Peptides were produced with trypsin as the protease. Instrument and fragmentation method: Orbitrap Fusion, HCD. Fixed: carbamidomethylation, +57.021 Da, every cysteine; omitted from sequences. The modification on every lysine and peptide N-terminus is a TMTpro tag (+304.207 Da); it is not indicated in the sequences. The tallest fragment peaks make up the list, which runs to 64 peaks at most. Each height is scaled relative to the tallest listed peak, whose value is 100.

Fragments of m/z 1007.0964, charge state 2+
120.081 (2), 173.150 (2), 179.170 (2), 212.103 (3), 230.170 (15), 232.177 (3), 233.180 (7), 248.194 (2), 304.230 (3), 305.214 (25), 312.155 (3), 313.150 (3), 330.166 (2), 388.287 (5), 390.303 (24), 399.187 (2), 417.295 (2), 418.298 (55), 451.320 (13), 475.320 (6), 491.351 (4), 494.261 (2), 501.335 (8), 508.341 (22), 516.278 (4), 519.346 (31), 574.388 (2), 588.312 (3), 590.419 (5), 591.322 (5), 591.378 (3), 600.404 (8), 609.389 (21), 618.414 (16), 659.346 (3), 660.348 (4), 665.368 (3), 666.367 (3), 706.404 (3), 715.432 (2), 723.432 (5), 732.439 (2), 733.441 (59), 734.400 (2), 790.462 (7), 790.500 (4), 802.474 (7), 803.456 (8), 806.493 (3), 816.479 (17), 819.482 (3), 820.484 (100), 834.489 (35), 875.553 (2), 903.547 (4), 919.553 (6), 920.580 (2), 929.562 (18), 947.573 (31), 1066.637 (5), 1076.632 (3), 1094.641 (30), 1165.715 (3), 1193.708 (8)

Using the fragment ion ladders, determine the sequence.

With m/z 1007.0964 and charge 2+, the precursor has a neutral mass of 2012.178 Da.

Reading from the C-terminal end, the y series starts at water plus a proton (19.018):
y1 451.320: +432.302 = K(+304.21)
y2 508.341: +57.021 = G
y3 609.389: +101.048 = T
y4 723.432: +114.043 = N
y5 820.484: +97.052 = P
y6 919.553: +99.069 = V
From the last y ion up to MH+: 1093.63 = an open gap

With a proton (1.007) as the starting point, the b ladder from the N-terminus reads:
b1 418.298: +417.291 = L/I with the terminal +304.21
b2 519.346: +101.048 = T
b3 618.414: +99.068 = V
b4 733.441: +115.027 = D
b5 834.489: +101.048 = T
b6 947.573: +113.084 = L/I
b7 1094.641: +147.068 = F
b8 1193.708: +99.067 = V

LTVDTIFVPNTGK, calculated mass 2012.180 Da, is the peptide that was matched. The mass differences alone cannot distinguish L from I.

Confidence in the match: 0.99
Labelled peaks: 820.48 = y5 | 733.44 = b4 | 418.30 = b1 | 834.49 = b5 | 947.57 = b6 | 519.35 = b2 | 1094.64 = b7 | 305.21 = whole tag | 390.30 = a1 | 508.34 = y2 | 609.39 = y3 | 929.56 = b6-H2O | 816.48 = b5-H2O | 618.41 = b3 | 451.32 = y1 | 1193.71 = b8 | 600.40 = b3-H2O | 501.34 = b2-H2O | 803.46 = y5-NH3 | 802.47 = y5-H2O | 919.55 = y6 | 590.42 = a3 | 723.43 = y4 | 491.35 = a2 | 806.49 = a5 | 312.16 = int. DTI-H2O | 313.15 = int. PNT | 706.40 = y4-NH3 | 1165.72 = a8 | 1076.63 = b7-H2O | 591.38 = y3-H2O | 212.10 = int. PN | 120.08 = F immonium | 715.43 = b4-H2O | 330.17 = int. DTI